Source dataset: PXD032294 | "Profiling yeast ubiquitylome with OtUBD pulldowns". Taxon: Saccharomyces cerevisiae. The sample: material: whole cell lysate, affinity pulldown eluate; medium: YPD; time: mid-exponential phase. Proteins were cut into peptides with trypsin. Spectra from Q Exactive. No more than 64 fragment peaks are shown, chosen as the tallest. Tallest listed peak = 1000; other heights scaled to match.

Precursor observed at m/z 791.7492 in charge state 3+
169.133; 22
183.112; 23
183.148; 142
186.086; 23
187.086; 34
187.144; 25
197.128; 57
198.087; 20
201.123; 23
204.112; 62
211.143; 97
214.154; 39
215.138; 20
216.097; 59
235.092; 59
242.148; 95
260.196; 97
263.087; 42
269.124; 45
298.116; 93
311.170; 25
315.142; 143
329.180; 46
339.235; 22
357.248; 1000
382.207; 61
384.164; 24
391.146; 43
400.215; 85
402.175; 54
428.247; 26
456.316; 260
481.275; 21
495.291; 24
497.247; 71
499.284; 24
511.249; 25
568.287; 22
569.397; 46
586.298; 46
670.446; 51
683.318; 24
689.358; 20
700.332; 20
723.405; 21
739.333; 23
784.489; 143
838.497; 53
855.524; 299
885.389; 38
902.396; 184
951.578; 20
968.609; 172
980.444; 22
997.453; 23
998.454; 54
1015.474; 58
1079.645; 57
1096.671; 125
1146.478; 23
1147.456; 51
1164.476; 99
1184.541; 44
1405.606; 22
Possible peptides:
  WQSLANSDLC[Methylthio]IQIANTIVPLK (prob. 99%)
Mods: methylthio (MMTS) blocking on C10
Chemical formula: C105H173N27O31S2
Calculated monoisotopic mass: 2372.2232 Da
Precursor mass error: +1.1 ppm
Bond coverage: 16 of 20
Organism: Saccharomyces cerevisiae
Observed mass: 2372.226 Da
Annotated peaks:
m/z 169.13: int(VP-CO)
m/z 183.11: int(SL-H2O)
m/z 183.15: int(PL-CO)
m/z 186.09: int(AN)
m/z 187.14: int(TI-CO)
m/z 197.13: int(VP)
m/z 198.09: int(QS-H2O)
m/z 201.12: int(SL)
m/z 211.14: int(PL)
m/z 214.15: int(IQ-CO)
m/z 215.14: int(TI)
m/z 216.10: int(QS)
m/z 235.09: int(LC[Methylthio]-CO)
m/z 242.15: int(IQ)
m/z 260.20: y2
m/z 263.09: int(LC[Methylthio])
m/z 298.12: b2-NH3
m/z 311.17: int(QSL-H2O)
m/z 315.14: b2
m/z 329.18: int(QSL)
m/z 339.24: y3-H2O
m/z 357.25: y3
m/z 384.16: b3-H2O
m/z 391.15: int(C[Methylthio]IQ)
m/z 400.22: int(QSLA)
m/z 402.18: b3
m/z 428.25: int(NTIV)
m/z 456.32: y4
m/z 497.25: b4-H2O
m/z 568.29: b5-H2O
m/z 569.40: y5
m/z 586.30: b5
m/z 670.45: y6
m/z 683.32: b6-NH3
m/z 700.33: b6
m/z 784.49: y7
m/z 838.50: y8-NH3
m/z 855.52: y8
m/z 902.40: b8
m/z 951.58: y9-NH3
m/z 968.61: y9
m/z 998.45: b9-NH3
m/z 1015.47: b9
m/z 1079.65: y10-NH3
m/z 1096.67: y10
m/z 1147.46: b10-NH3
m/z 1164.48: b10
m/z 1405.61: b12